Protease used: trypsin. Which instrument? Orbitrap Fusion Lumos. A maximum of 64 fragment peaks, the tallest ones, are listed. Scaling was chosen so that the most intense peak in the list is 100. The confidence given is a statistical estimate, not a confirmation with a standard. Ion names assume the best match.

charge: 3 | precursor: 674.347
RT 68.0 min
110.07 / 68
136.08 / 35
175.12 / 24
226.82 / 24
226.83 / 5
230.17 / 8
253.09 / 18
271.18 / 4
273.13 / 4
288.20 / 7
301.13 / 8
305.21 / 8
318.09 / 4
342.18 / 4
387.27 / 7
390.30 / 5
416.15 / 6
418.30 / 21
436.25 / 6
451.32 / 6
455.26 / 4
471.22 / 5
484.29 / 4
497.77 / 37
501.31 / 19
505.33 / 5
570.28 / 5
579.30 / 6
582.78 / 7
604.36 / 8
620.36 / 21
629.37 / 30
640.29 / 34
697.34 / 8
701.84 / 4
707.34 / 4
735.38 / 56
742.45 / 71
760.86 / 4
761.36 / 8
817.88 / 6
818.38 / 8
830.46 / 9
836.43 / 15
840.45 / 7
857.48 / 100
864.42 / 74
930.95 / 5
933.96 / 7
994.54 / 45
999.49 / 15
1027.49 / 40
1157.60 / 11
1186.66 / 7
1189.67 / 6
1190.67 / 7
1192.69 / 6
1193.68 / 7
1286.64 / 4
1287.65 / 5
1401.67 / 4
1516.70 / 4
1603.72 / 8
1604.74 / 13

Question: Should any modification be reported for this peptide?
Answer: Yes. On the peptide: a TMTpro tag on the N-terminus.

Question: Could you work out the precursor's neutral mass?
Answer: 2020.019 Da. Working: subtract the proton mass 1.00728 from the m/z, then multiply by 3.

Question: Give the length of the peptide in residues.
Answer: 14 residues long.

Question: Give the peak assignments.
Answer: 175.12 -> y1, 288.20 -> y2, 387.27 -> y3, 501.31 -> y4, 629.37 -> y5, 742.45 -> y6, 857.48 -> y7, 994.54 -> y8, 497.77 -> y8^2+, 1157.60 -> y9, 579.30 -> y9^2+, 1286.64 -> y10, 1401.67 -> y11, 1516.70 -> y12, 1603.72 -> y13, 418.30 -> b1, 505.33 -> b2, 620.36 -> b3, 735.38 -> b4, 864.42 -> b5, 1027.49 -> b6, 582.78 -> b7^2+, 640.29 -> b8^2+, 760.86 -> b10^2+, 817.88 -> b11^2+, 271.18 -> y2-NH3, 484.29 -> y4-NH3, 840.45 -> y7-NH3, 390.30 -> a1, 836.43 -> a5, 999.49 -> a6, 253.09 -> int(HD), 273.13 -> int(YH-CO), 301.13 -> int(YH), 318.09 -> int(SDD), 342.18 -> int(QNV), 416.15 -> int(YHD), 455.26 -> int(LQNV), 471.22 -> int(DLQN), 110.07 -> imm. H, 136.08 -> imm. Y, 305.21 -> intact tag, 818.38 -> b11^2+ iso1, 1287.65 -> y10 iso1, 1604.74 -> y13 iso1

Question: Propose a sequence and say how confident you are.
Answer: [TMTpro]-LSDDEYHDLQNVIR
Match confidence: 99%

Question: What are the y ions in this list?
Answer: y1, y2, y3, y4, y5, y6, y7, y8, y9, y10, y11, y12 and y13.